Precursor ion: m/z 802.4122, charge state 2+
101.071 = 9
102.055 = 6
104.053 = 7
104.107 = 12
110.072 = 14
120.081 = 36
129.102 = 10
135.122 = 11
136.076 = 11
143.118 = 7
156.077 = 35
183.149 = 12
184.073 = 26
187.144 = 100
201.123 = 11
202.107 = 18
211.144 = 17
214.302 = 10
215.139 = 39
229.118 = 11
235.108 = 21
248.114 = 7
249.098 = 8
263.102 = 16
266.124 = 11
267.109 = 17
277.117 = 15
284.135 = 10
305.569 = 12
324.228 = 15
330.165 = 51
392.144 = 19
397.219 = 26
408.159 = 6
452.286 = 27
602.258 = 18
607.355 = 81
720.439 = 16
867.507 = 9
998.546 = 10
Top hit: TLDFEMFLPILQH
Confidence: near certain
Mods: none
Molecular formula: C76H114N16O20S
Calculated mass: 1602.8116 Da
Intensity explained: 81%
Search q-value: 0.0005
Protein's organism: Mus musculus
Neutral mass: 1602.810 Da
Specificity: one end was not made by the enzyme
Assignments:
101.071 = 9 immonium Q
102.055 = 6 immonium E
104.053 = 7 immonium M
104.107 = 12 ?
110.072 = 14 immonium H
120.081 = 36 immonium F
129.102 = 10 ?
135.122 = 11 ?
136.076 = 11 ?
143.118 = 7 ?
156.077 = 35 y_1
183.149 = 12 LP-CO internal
184.073 = 26 ?
187.144 = 100 a_2
201.123 = 11 LD-CO internal
202.107 = 18 ?
211.144 = 17 LP internal
214.302 = 10 ?
215.139 = 39 b_2
229.118 = 11 LD internal
235.108 = 21 DF-CO internal
248.114 = 7 ?
249.098 = 8 ?
263.102 = 16 DF internal
266.124 = 11 y_2-H2O
267.109 = 17 y_2-NH3
277.117 = 15 FE internal
284.135 = 10 y_2
305.569 = 12 ?
324.228 = 15 LPI internal
330.165 = 51 b_3
392.144 = 19 DFE internal
397.219 = 26 y_3
408.159 = 6 FEM internal
452.286 = 27 PILQ internal
602.258 = 18 ?
607.355 = 81 y_5
720.439 = 16 y_6
867.507 = 9 y_7
998.546 = 10 y_8

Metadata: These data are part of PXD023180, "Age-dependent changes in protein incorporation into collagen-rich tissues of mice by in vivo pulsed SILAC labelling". Species sampled: Mus musculus. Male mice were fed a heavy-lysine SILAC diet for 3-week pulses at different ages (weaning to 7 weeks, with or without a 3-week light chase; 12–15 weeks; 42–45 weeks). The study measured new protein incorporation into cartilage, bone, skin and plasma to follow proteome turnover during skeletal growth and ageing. Sample conditions: treatment: pulsed SILAC heavy lysine diet. The digesting enzyme was trypsin. Fragmentation by HCD.